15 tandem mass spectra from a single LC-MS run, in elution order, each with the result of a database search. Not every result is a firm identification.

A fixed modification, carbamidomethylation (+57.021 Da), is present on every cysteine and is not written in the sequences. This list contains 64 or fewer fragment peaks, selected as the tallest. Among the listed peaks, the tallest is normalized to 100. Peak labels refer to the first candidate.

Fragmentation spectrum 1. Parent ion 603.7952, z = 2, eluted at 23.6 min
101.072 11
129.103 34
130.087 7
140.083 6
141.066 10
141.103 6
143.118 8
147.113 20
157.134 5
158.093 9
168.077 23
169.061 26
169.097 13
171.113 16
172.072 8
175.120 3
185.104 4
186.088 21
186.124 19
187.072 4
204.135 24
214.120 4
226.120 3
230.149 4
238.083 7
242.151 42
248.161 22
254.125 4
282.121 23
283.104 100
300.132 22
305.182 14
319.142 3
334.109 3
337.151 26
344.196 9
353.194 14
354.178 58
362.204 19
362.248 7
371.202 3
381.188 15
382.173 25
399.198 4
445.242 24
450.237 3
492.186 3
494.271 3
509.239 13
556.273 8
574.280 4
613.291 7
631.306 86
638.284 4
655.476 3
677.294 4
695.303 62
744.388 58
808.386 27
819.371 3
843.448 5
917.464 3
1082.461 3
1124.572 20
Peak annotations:
m/z 101.072: a1
m/z 129.103: y1-H2O
m/z 130.087: y1-NH3
m/z 143.118: int. LG-CO
m/z 147.113: y1
m/z 158.093: a2
m/z 168.077: b2-H2O
m/z 169.061: b2-NH3
m/z 171.113: int. LG
m/z 172.072: int. GN
m/z 186.088: b2
m/z 186.124: y2-H2O
m/z 187.072: int. GE
m/z 204.135: y2
m/z 214.120: int. NV
m/z 282.121: b3-H2O
m/z 283.104: b3-NH3
m/z 300.132: b3
m/z 305.182: y3
m/z 334.109: int. GEM(+15.99)
m/z 344.196: y4-H2O
m/z 362.204: y4
m/z 371.202: a4
m/z 381.188: b4-H2O
m/z 382.173: b4-NH3
m/z 399.198: b4
m/z 445.242: y5-CH4SO
m/z 494.271: b5-H2O
m/z 509.239: y5
m/z 574.280: y6-CH4SO
m/z 631.306: y7-CH4SO
m/z 638.284: y6
m/z 677.294: y7-H2O
m/z 695.303: y7
m/z 744.388: y8-CH4SO
m/z 808.386: y8
Proposed peptide: QGNVLGEM(+15.99)GTGK (firm)
Modified residues: oxidation on M8 | Intensity explained: 72% | Measured neutral mass: 1205.576 Da

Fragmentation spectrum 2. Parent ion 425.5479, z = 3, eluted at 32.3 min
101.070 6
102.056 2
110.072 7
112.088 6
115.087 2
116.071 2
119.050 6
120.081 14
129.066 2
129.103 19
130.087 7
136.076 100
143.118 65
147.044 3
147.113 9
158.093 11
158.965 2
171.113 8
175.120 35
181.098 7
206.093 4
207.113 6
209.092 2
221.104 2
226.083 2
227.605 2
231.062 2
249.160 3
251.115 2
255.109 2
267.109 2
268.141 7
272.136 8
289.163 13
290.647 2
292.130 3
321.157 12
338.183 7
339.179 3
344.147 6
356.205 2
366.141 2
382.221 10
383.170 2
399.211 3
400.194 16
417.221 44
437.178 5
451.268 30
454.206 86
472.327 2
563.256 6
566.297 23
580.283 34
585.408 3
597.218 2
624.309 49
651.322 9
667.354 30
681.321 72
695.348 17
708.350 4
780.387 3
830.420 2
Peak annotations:
m/z 101.070: imm. Q
m/z 112.088: imm. R-NH3
m/z 129.066: int. GA
m/z 136.076: imm. Y
m/z 143.118: int. LG-CO
m/z 158.093: y1-NH3
m/z 171.113: int. LG
m/z 175.120: y1
m/z 227.605: b4²⁺
m/z 251.115: b2-NH3
m/z 268.141: b2
m/z 272.136: y2-NH3
m/z 289.163: y2
m/z 290.647: y4²⁺
m/z 292.130: int. YQ
m/z 339.179: b3
m/z 399.211: y3-H2O
m/z 400.194: y3-NH3
m/z 417.221: y3
m/z 437.178: b4-NH3
m/z 454.206: b4
m/z 563.256: y4-NH3
m/z 580.283: y4
m/z 624.309: b6
m/z 651.322: y5
m/z 667.354: a7
m/z 695.348: b7
m/z 708.350: y6
Proposed peptide: (-17.03)-QRADLGAYQNR (firm)
Modified residues: cyclisation to pyroglutamate on the N-terminus | Intensity explained: 67% | Measured neutral mass: 1273.622 Da

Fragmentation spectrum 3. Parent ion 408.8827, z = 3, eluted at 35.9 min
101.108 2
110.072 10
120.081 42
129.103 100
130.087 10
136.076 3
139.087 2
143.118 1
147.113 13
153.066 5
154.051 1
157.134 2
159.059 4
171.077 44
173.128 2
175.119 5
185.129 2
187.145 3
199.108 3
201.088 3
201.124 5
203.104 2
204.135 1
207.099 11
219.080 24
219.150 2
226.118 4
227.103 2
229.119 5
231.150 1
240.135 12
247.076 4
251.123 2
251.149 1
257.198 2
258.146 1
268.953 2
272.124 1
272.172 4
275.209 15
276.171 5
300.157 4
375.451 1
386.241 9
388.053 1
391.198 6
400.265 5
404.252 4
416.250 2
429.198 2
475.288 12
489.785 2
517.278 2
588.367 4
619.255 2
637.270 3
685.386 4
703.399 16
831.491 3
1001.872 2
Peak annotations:
m/z 101.108: imm. K
m/z 120.081: imm. F
m/z 129.103: y1-H2O
m/z 130.087: y1-NH3
m/z 147.113: y1
m/z 219.080: a2
m/z 247.076: b2
m/z 257.198: y2-H2O
m/z 275.209: y2
m/z 300.157: int. DLA
m/z 386.241: y3-H2O
m/z 391.198: int. FKD
m/z 404.252: y3
m/z 416.250: y7²⁺
m/z 429.198: int. DLAE
m/z 475.288: y4
m/z 489.785: y8²⁺
m/z 588.367: y5
m/z 619.255: b5-H2O
m/z 637.270: b5
m/z 685.386: y6-H2O
m/z 703.399: y6
m/z 831.491: y7
Proposed peptide: DMFKDLAEKK (firm)
Modified residues: none | Intensity explained: 64% | Measured neutral mass: 1223.626 Da

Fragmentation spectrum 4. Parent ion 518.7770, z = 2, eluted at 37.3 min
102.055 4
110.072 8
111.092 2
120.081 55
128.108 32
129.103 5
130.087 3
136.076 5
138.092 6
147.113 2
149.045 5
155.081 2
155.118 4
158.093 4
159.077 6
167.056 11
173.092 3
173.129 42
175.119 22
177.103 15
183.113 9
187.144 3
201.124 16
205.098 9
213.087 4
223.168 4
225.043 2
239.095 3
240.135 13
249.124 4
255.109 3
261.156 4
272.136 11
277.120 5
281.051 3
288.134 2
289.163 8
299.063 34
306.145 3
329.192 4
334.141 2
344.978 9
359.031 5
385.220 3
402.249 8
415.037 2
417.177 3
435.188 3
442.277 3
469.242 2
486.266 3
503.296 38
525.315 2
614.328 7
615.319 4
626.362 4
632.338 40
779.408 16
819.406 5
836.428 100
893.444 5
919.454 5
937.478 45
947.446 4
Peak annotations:
m/z 102.055: imm. E
m/z 120.081: imm. F
m/z 158.093: y1-NH3
m/z 159.077: int. TG
m/z 173.129: a2
m/z 175.119: y1
m/z 177.103: int. GF-CO
m/z 183.113: b2-H2O
m/z 201.124: b2
m/z 205.098: int. GF
m/z 240.135: b3-H2O
m/z 249.124: int. FE-CO
m/z 272.136: y2-NH3
m/z 277.120: int. FE
m/z 288.134: int. TGF-H2O
m/z 289.163: y2
m/z 306.145: int. TGF
m/z 334.141: int. GFE
m/z 385.220: y3-NH3
m/z 402.249: y3
m/z 435.188: int. TGFE
m/z 469.242: y8²⁺
m/z 486.266: y4-NH3
m/z 503.296: y4
m/z 614.328: y5-H2O
m/z 632.338: y5
m/z 779.408: y6
m/z 819.406: y7-NH3
m/z 836.428: y7
m/z 937.478: y8
Proposed peptide: VTGFETLNR (firm)
Modified residues: none | Intensity explained: 71% | Measured neutral mass: 1035.539 Da

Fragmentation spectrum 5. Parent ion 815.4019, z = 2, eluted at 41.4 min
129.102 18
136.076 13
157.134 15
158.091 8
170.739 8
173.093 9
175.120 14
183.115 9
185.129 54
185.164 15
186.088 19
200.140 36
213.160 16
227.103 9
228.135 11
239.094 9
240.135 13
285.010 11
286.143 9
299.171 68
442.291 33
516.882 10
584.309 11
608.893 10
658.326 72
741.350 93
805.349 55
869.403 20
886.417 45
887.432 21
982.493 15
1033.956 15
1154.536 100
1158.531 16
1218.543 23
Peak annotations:
m/z 157.134: a2
m/z 158.091: y1-NH3
m/z 175.120: y1
m/z 185.129: b2
m/z 286.143: int. IGD
m/z 299.171: b3
m/z 584.309: b6
m/z 741.350: y6-CH4SO
m/z 805.349: y6
m/z 982.493: y8-CH4SO
m/z 1218.543: y10
Proposed peptide: IANIGDIQPEEM(+15.99)QR (good)
Modified residues: oxidation on M12 | Intensity explained: 40% | Measured neutral mass: 1628.789 Da

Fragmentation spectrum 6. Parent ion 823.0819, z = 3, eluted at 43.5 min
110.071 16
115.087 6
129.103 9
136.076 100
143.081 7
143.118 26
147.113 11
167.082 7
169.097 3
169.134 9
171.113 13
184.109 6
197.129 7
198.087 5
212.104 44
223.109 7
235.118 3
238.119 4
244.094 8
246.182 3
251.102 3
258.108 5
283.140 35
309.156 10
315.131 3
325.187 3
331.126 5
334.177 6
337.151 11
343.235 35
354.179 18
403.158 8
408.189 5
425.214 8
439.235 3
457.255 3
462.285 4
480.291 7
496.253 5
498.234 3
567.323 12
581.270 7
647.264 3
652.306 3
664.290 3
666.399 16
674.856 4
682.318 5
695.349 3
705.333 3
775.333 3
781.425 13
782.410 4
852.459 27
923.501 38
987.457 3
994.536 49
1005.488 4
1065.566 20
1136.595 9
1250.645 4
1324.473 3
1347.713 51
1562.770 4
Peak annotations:
m/z 110.071: imm. H
m/z 115.087: int. AA-CO
m/z 129.103: y1-H2O
m/z 136.076: imm. Y
m/z 143.081: int. AA
m/z 143.118: a2
m/z 147.113: y1
m/z 169.097: int. AP
m/z 169.134: int. PV-CO
m/z 171.113: b2
m/z 184.109: int. PN-CO
m/z 197.129: int. PV
m/z 212.104: int. PN
m/z 223.109: int. YS-CO
m/z 235.118: int. HP
m/z 244.094: int. NE
m/z 246.182: y2
m/z 251.102: int. YS
m/z 258.108: int. EAG
m/z 283.140: int. APN
m/z 315.131: int. NEA
m/z 325.187: y6-NH3²⁺
m/z 331.126: int. SNE
m/z 334.177: b3
m/z 343.235: y3
m/z 354.179: int. APNA
m/z 425.214: int. PNAAA
m/z 462.285: y4-H2O
m/z 480.291: y4
m/z 496.253: int. PNAAAA
m/z 567.323: y5
m/z 647.264: b6-NH3
m/z 664.290: b6
m/z 666.399: y6
m/z 775.333: b8-NH3
m/z 781.425: y7
m/z 852.459: y8
m/z 923.501: y9
m/z 994.536: y10
m/z 1065.566: y11
m/z 1136.595: y12
m/z 1250.645: y13
m/z 1347.713: y14
m/z 1562.770: y17
Proposed peptide: GLYSNEAGIGSAPNAAAAADVSHPVK (firm)
Modified residues: none | Intensity explained: 87% | Measured neutral mass: 2466.224 Da

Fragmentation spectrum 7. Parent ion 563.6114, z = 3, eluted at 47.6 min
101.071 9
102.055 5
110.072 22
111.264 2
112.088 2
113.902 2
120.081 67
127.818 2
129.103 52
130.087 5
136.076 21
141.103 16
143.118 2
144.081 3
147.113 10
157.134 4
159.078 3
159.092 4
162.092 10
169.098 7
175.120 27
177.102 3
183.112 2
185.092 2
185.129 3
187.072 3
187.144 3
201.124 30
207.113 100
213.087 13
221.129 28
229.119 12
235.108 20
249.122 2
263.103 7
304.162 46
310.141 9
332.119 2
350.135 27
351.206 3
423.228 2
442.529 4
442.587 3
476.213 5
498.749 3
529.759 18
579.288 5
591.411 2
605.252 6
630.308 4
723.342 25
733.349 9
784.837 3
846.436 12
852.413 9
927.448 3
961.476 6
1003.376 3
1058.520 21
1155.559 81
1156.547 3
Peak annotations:
m/z 102.055: imm. E
m/z 112.088: imm. R-NH3
m/z 120.081: imm. F
m/z 141.103: int. AP-CO
m/z 157.134: int. IA-CO
m/z 159.078: int. EG-CO
m/z 169.098: int. AP
m/z 175.120: y1
m/z 185.092: int. PD-CO
m/z 185.129: int. IA
m/z 187.072: int. EG
m/z 201.124: int. DI-CO
m/z 207.113: a2
m/z 213.087: int. PD
m/z 229.119: int. DI
m/z 235.108: b2
m/z 263.103: int. FD
m/z 304.162: y2
m/z 310.141: int. PPD
m/z 332.119: b3-H2O
m/z 350.135: b3
m/z 423.228: int. PPDL
m/z 476.213: y4
m/z 529.759: y9²⁺
m/z 605.252: y5
m/z 733.349: y6
m/z 846.436: y7
m/z 961.476: y8
m/z 1058.520: y9
m/z 1155.559: y10
Proposed peptide: SFDIAPPDLKEGDER (firm)
Modified residues: none | Intensity explained: 69% | Measured neutral mass: 1687.812 Da

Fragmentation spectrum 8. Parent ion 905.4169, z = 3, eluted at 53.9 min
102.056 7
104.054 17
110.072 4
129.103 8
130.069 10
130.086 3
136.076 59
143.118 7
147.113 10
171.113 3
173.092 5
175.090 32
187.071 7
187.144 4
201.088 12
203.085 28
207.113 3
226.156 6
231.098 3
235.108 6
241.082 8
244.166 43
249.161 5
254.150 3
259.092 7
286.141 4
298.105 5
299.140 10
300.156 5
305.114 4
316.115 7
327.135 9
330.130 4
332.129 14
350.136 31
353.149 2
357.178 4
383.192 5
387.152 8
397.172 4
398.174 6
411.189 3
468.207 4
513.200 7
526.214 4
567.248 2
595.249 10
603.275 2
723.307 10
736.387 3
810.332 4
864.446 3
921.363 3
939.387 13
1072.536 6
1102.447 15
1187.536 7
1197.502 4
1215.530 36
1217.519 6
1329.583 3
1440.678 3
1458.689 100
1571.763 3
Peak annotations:
m/z 102.056: imm. E
m/z 104.054: imm. M
m/z 110.072: imm. H
m/z 129.103: y1-H2O
m/z 130.086: y1-NH3
m/z 136.076: imm. Y
m/z 143.118: int. GI-CO
m/z 147.113: y1
m/z 171.113: int. GI
m/z 173.092: int. AE-CO
m/z 175.090: a2
m/z 187.071: int. EG
m/z 201.088: int. AE
m/z 203.085: b2
m/z 207.113: int. AY-CO
m/z 226.156: y2-H2O
m/z 231.098: int. EE-CO
m/z 235.108: int. AY
m/z 241.082: int. EE-H2O
m/z 244.166: y2
m/z 259.092: int. EE
m/z 286.141: int. GID
m/z 298.105: int. EEG-H2O
m/z 299.140: int. YY-CO
m/z 300.156: int. EGI
m/z 316.115: int. EEG
m/z 327.135: int. YY
m/z 330.130: int. AEE
m/z 332.129: b3
m/z 350.136: int. DAY
m/z 357.178: int. GIDA
m/z 387.152: int. AEEG
m/z 398.174: int. AYY
m/z 513.200: int. DAYY
m/z 595.249: int. PSSDAH
m/z 736.387: y6
m/z 864.446: y7
m/z 1072.536: y9
m/z 1440.678: y13-H2O
m/z 1458.689: y13
m/z 1571.763: y14
Proposed peptide: MAEEGIDAYYIPSSDAHQSEYLPK (good)
Modified residues: none | Intensity explained: 78% | Measured neutral mass: 2713.229 Da

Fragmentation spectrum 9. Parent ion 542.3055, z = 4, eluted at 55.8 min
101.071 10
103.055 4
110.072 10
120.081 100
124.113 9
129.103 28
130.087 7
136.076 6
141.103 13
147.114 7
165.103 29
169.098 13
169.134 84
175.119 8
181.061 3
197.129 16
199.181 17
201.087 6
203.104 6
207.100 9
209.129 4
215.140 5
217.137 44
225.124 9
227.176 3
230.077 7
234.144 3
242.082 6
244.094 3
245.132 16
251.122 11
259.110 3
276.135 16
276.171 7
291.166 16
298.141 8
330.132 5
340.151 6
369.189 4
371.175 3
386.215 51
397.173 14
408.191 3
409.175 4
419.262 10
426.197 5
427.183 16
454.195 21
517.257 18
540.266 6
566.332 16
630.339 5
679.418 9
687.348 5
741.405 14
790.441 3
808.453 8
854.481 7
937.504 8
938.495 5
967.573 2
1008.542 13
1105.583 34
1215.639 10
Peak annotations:
m/z 101.071: imm. Q
m/z 110.072: imm. H
m/z 120.081: imm. F
m/z 175.119: y1
m/z 199.181: a2
m/z 227.176: b2
m/z 741.405: y7
m/z 854.481: y8
m/z 967.573: y9
Proposed peptide: LLQDFPDKELLISGHTALR (good)
Modified residues: none | Intensity explained: 20% | Measured neutral mass: 2165.193 Da
Apparently also in the isolation window: LMFQPAEEIFKGSK (3+, m/z 542.29): y1 147.114, y2 234.144, b2 245.132, y3 291.166, y4 419.262, y5 566.332, y6 679.418, y8 937.504, y9 1008.542

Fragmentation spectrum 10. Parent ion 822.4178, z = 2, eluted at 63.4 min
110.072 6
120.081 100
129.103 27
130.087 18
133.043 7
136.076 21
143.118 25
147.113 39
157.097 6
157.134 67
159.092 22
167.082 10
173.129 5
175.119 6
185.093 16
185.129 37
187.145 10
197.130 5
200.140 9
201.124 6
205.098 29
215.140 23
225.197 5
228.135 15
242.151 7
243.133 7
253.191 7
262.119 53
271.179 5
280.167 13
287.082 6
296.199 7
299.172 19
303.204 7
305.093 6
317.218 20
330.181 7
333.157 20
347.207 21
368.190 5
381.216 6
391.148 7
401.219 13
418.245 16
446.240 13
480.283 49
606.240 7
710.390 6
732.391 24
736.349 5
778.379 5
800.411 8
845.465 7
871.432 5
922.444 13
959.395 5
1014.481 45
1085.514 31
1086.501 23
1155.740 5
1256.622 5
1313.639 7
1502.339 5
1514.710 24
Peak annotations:
m/z 120.081: imm. F
m/z 129.103: y1-H2O
m/z 130.087: y1-NH3
m/z 133.043: imm. C(cam)
m/z 136.076: imm. Y
m/z 147.113: y1
m/z 157.134: a2
m/z 185.129: b2
m/z 205.098: int. FG
m/z 228.135: int. GGI
m/z 242.151: int. GIA
m/z 262.119: int. FGG
m/z 287.082: int. GSC-H2O
m/z 299.172: int. GGIA
m/z 305.093: int. GSC
m/z 317.218: y3
m/z 391.148: int. CMV
m/z 418.245: a5
m/z 446.240: b5
m/z 480.283: y4
m/z 710.390: y6
m/z 1014.481: y9
m/z 1085.514: y10
Proposed peptide: AIFGGIAGSCMVYGIK (firm)
Modified residues: only the fixed ones | Intensity explained: 61% | Measured neutral mass: 1642.821 Da

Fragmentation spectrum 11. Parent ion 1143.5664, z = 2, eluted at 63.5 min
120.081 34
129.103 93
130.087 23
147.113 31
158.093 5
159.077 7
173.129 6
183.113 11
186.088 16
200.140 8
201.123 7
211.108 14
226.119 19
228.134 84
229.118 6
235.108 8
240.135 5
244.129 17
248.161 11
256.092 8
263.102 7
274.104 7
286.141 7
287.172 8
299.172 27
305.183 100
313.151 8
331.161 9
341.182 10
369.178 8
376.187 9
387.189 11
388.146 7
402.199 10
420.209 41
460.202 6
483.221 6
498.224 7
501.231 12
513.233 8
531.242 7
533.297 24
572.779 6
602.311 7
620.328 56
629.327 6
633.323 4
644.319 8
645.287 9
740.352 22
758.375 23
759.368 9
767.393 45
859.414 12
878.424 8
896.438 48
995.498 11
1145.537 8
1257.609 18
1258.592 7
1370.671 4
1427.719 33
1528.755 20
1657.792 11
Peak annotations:
m/z 120.081: imm. F
m/z 129.103: y1-H2O
m/z 130.087: y1-NH3
m/z 147.113: y1
m/z 158.093: int. NA-CO
m/z 159.077: int. AS
m/z 173.129: int. SL-CO
m/z 183.113: int. SL-H2O
m/z 186.088: int. NA
m/z 200.140: a2
m/z 201.123: int. SL
m/z 211.108: b2-NH3
m/z 228.134: b2
m/z 229.118: int. LD
m/z 235.108: int. FS
m/z 244.129: int. DK
m/z 248.161: y2
m/z 256.092: int. ASD-H2O
m/z 263.102: int. DF
m/z 274.104: int. ASD
m/z 286.141: int. GLD
m/z 287.172: y3-H2O
m/z 299.172: b3
m/z 305.183: y3
m/z 313.151: int. SDK-H2O
m/z 331.161: int. SDK
m/z 369.178: b4-NH3
m/z 376.187: int. LDF
m/z 387.189: int. TGLD
m/z 388.146: int. NASD
m/z 402.199: y4-H2O
m/z 420.209: y4
m/z 460.202: int. SDKE
m/z 483.221: b5-H2O
m/z 501.231: b5
m/z 533.297: y5
m/z 572.779: b11²⁺
m/z 602.311: y6-H2O
m/z 620.328: y6
m/z 629.327: b6
m/z 740.352: b7-H2O
m/z 758.375: b7
m/z 767.393: y7
m/z 859.414: b8
m/z 878.424: y8-H2O
m/z 896.438: y8
m/z 995.498: y9
m/z 1257.609: y11
m/z 1427.719: y13
m/z 1528.755: y14
m/z 1657.792: y15
Proposed peptide: LNASDKETGLDFVEFSLDGTK (firm)
Modified residues: none | Intensity explained: 91% | Measured neutral mass: 2285.118 Da

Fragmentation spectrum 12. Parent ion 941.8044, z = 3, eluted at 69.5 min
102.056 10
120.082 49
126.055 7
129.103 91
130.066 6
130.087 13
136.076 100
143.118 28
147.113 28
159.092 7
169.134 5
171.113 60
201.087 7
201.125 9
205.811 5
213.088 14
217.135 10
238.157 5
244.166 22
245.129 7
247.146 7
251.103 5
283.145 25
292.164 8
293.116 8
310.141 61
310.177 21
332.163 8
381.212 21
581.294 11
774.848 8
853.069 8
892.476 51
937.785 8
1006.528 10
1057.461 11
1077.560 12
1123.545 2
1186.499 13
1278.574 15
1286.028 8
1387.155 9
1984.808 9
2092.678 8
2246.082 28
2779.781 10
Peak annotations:
m/z 102.056: imm. E
m/z 120.082: imm. F
m/z 129.103: y1-H2O
m/z 130.087: y1-NH3
m/z 136.076: imm. Y
m/z 143.118: a2
m/z 147.113: y1
m/z 159.092: imm. W
m/z 171.113: b2
m/z 201.087: int. AE
m/z 213.088: int. PD
m/z 217.135: int. PF-CO
m/z 245.129: int. PF
m/z 292.164: y2-H2O
m/z 293.116: int. EY
m/z 310.141: int. PPD
m/z 310.177: y2
m/z 332.163: int. PFS
m/z 381.212: y3
m/z 581.294: y5
m/z 892.476: y8
m/z 1006.528: y9
m/z 1077.560: y10
Proposed peptide: GLVPPDPFSTWEEYKANPTLAEAYK (good)
Modified residues: none | Intensity explained: 73% | Measured neutral mass: 2822.391 Da

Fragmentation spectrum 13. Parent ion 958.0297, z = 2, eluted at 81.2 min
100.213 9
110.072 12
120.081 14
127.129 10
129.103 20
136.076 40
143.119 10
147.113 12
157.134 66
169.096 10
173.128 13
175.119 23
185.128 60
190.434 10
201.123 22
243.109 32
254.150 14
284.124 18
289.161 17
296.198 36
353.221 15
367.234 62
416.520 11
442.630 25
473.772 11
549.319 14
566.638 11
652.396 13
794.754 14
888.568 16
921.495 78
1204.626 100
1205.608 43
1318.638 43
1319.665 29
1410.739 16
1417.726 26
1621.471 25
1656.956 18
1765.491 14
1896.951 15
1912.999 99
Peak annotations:
m/z 120.081: imm. F
m/z 157.134: a2
m/z 169.096: int. PA
m/z 173.128: int. LS-CO
m/z 175.119: y1
m/z 185.128: b2
m/z 201.123: int. LS
m/z 284.124: int. PAD
m/z 289.161: y2
m/z 367.234: b4-H2O
m/z 549.319: y4
m/z 921.495: y7
m/z 1204.626: y10
m/z 1318.638: y11
m/z 1417.726: y12
Proposed peptide: AILSLVNPADMQILFNR (firm)
Modified residues: none | Intensity explained: 49% | Measured neutral mass: 1914.045 Da

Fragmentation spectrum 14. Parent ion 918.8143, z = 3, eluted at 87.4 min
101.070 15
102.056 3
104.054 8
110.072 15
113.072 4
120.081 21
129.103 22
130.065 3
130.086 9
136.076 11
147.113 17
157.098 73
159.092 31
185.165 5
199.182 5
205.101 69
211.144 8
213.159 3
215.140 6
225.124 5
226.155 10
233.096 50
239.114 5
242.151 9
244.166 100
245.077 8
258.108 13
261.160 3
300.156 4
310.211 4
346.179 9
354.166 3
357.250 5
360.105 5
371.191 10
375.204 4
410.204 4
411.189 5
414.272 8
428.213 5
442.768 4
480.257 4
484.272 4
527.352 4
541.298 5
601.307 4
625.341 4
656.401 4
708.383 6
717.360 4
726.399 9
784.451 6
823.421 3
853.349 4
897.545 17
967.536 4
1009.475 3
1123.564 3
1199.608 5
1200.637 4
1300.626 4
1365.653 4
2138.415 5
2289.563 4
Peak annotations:
m/z 101.070: imm. Q
m/z 102.056: imm. E
m/z 104.054: imm. M
m/z 110.072: imm. H
m/z 120.081: imm. F
m/z 129.103: y1-H2O
m/z 130.086: y1-NH3
m/z 147.113: y1
m/z 159.092: imm. W
m/z 205.101: a2
m/z 211.144: int. IP
m/z 215.140: int. TL
m/z 226.155: y2-H2O
m/z 233.096: b2
m/z 239.114: int. HT
m/z 242.151: int. LQ
m/z 244.166: y2
m/z 245.077: int. DE
m/z 258.108: int. QE
m/z 261.160: int. LF
m/z 300.156: int. ELG
m/z 346.179: b3
m/z 357.250: y3
m/z 360.105: int. DDE
m/z 371.191: int. LQE
m/z 375.204: int. LFN
m/z 414.272: y4
m/z 428.213: int. QELG
m/z 480.257: int. HTLQ
m/z 527.352: y5
m/z 656.401: y6
m/z 784.451: y7
m/z 897.545: y8
Proposed peptide: TMLFNIHTLQWDDEILQELGIPK (firm)
Modified residues: none | Intensity explained: 71% | Measured neutral mass: 2753.421 Da

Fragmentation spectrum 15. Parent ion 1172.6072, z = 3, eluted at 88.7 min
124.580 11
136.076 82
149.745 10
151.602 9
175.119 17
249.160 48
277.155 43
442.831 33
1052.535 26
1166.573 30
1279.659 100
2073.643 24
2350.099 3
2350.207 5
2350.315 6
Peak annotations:
m/z 136.076: imm. Y
m/z 175.119: y1
m/z 249.160: a2
m/z 277.155: b2
m/z 1052.535: y10
m/z 1166.573: y11
m/z 1279.659: y12
m/z 2350.207: b21
Proposed peptide: YLATLETNQAEVKGDLYDLVLNGYELASGSIR (tentative)
Measured neutral mass: 3514.800 Da

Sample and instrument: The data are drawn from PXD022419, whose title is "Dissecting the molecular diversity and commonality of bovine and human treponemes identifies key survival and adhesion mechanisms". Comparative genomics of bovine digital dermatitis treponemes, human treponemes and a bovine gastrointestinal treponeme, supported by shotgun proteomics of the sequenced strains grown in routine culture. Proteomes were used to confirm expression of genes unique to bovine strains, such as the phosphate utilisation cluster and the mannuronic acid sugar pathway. Conditions of this sample: material: cell pellet. The digesting enzyme was trypsin. Spectrometer: Q Exactive.